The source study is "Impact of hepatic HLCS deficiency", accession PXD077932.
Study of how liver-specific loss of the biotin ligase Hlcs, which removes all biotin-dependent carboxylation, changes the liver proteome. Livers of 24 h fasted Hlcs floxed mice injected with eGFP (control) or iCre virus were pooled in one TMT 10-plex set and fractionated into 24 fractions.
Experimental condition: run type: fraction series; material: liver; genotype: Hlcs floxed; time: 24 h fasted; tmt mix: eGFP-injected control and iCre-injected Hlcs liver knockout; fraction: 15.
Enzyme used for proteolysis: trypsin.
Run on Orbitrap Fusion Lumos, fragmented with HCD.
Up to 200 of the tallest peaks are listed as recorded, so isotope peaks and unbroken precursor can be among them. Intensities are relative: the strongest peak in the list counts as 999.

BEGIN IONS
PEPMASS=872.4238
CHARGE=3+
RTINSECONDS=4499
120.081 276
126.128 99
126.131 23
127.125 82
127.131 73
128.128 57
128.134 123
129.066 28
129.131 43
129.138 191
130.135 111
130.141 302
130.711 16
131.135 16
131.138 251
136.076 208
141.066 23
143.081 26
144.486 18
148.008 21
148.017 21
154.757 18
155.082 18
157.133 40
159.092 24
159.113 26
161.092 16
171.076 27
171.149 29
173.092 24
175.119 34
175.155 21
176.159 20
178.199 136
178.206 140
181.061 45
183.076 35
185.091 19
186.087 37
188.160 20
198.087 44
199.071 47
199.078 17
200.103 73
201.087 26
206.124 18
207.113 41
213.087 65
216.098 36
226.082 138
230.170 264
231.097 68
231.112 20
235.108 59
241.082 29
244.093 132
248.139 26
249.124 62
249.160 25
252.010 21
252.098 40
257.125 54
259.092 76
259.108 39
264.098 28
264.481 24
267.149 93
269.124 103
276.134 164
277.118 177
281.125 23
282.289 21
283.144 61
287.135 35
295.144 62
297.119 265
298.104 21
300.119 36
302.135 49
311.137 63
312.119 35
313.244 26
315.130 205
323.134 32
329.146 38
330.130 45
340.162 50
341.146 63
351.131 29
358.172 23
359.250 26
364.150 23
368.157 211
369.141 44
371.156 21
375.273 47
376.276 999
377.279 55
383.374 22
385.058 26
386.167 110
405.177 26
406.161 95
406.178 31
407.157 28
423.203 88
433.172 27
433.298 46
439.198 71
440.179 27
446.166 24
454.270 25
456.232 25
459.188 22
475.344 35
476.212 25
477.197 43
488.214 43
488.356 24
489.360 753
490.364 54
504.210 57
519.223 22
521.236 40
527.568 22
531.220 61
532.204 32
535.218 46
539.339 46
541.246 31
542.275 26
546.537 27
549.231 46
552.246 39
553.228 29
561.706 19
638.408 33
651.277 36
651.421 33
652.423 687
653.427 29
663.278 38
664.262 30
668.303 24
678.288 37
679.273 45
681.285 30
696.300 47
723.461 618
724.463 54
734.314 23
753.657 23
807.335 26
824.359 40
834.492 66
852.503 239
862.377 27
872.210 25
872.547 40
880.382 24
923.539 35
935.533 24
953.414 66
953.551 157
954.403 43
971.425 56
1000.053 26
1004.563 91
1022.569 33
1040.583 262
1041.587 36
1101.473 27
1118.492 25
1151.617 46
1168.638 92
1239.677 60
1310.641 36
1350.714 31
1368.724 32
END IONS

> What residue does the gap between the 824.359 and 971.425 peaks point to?
For a gap of 147.066, the match is phenylalanine (F), with residue mass 147.068.

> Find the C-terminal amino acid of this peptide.
Lysine, i.e. K.

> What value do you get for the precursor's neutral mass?
Subtract 1.00728 from the m/z and multiply the result by 3: 2614.250 Da.

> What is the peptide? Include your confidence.
ENAAYFQFFEEAQSTEAYLK(tmt)
Assignment confidence: 99%

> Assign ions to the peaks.
376.28: y1; 489.36: y2; 652.42: y3; 723.46: y4; 852.50: y5; 953.55: y6; 1040.58: y7; 1168.64: y8; 1239.68: y9; 1368.72: y10; 244.09: b2; 315.13: b3; 386.17: b4; 549.23: b5; 696.30: b6; 824.36: b7; 971.43: b8; 1118.49: b9; 359.25: y1-17; 834.49: y5-18; 935.53: y6-18; 1022.57: y7-18; 1151.62: y8-17; 1350.71: y10-18; 226.08: b2-18; 297.12: b3-18; 298.10: b3-17; 368.16: b4-18; 369.14: b4-17; 531.22: b5-18; 532.20: b5-17; 678.29: b6-18; 679.27: b6-17; 807.34: b7-17; 953.41: b8-18; 954.40: b8-17; 1101.47: b9-17; 216.10: a2; 287.14: a3; 358.17: a4; 521.24: a5; 668.30: a6; 143.08: AA internal; 173.09: EA-28 internal; 183.08: EA-18 internal; 186.09: NA internal; 200.10: AQ internal; 201.09: EA internal; 207.11: AY-28 internal; 213.09: TE-18 internal; 231.10: TE internal; 235.11: AY internal; 241.08: EE-18 internal; 248.14: FQ-28 internal; 249.12: FE-28 internal; 257.13: NAA internal; 259.09: EE internal; 259.11: FE-18 internal; 267.15: FF-28 internal; 276.13: FQ internal; 277.12: FE internal; 283.14: YF-28 internal; 295.14: FF internal; 302.14: TEA internal; 311.14: YF internal; 312.12: EEA-18 internal; 329.15: EAQ internal; 330.13: EEA internal; 364.15: EAY internal; 406.16: FEE internal; 423.20: FQF internal; 439.20: YFQ internal; 477.20: FEEA internal; 552.25: QFFE internal; 553.23: FFEE internal; 120.08: immonium F; 136.08: immonium Y; 230.17: whole tag; 126.13: reporter ion; 126.13: reporter ion; 127.13: reporter ion; 127.13: reporter ion; 128.13: reporter ion; 128.13: reporter ion; 129.13: reporter ion; 129.14: reporter ion; 130.14: reporter ion; 130.14: reporter ion; 131.14: reporter ion; 131.14: reporter ion; 377.28: y1+i; 490.36: y2+i; 653.43: y3+i; 724.46: y4+i; 1041.59: y7+i

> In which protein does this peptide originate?
Desmoplakin (Dsp, E9Q557), residues 386 to 405.